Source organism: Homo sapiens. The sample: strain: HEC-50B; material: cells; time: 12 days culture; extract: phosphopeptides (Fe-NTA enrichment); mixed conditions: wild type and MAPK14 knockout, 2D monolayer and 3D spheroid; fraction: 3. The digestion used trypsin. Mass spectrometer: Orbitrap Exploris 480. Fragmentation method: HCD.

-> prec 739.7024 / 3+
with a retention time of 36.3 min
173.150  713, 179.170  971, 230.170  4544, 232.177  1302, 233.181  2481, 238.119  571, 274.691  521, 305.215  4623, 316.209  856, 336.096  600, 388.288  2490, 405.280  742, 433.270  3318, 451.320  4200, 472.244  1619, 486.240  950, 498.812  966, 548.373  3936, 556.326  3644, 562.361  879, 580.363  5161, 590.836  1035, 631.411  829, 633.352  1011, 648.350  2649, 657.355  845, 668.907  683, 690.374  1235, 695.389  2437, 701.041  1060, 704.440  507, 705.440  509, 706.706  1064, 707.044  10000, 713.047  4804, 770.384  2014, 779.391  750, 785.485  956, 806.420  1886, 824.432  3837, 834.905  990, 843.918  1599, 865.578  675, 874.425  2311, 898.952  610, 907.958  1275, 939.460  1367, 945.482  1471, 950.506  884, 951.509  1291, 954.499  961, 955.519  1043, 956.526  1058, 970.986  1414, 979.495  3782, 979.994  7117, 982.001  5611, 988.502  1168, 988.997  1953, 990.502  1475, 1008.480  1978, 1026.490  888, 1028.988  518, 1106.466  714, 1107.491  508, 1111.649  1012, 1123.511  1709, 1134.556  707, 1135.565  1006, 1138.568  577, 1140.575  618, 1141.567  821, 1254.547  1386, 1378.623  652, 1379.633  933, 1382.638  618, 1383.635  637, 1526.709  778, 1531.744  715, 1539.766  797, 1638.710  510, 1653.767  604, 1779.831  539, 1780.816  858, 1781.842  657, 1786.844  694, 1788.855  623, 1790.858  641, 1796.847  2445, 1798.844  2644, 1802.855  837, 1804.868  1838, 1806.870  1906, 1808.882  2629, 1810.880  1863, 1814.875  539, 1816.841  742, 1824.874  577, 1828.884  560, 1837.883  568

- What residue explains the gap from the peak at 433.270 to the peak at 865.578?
  The gap comes to 432.308. The residue that fits is lysine (K) with a TMTpro tag, residue mass 432.302.

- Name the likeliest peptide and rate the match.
  #1 (tmtpro)-QK(tmtpro)MDS(ph)DEDEK(tmtpro) (secure)

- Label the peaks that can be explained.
  707.044 -> precursor-H3PO4 3+, 580.363 -> y(2), 305.215 -> tag ion, 451.320 -> y(1), 824.432 -> y(4), 556.326 -> b(4) 2+, 433.270 -> b(1), 648.350 -> b(6)-H3PO4 2+, 695.389 -> y(3), 770.384 -> b(8)-H3PO4 2+, 1008.480 -> y(6)-H3PO4, 806.420 -> y(4)-H2O, 1123.511 -> y(7)-H3PO4, 1254.547 -> y(8)-H3PO4, 939.460 -> y(5), 590.836 -> b(5)-H3PO4 2+, 1111.649 -> b(4), 834.905 -> b(9)-H3PO4 2+, 498.812 -> b(3) 2+, 1539.766 -> b(8)-H3PO4, 405.280 -> a(1), 1106.466 -> y(6), 865.578 -> b(2)

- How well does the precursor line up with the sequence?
  Taking 739.7024 as the calculated m/z, the error equals 0.0 ppm.

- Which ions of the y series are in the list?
  y1, y2, y3, y4, y5 and y6.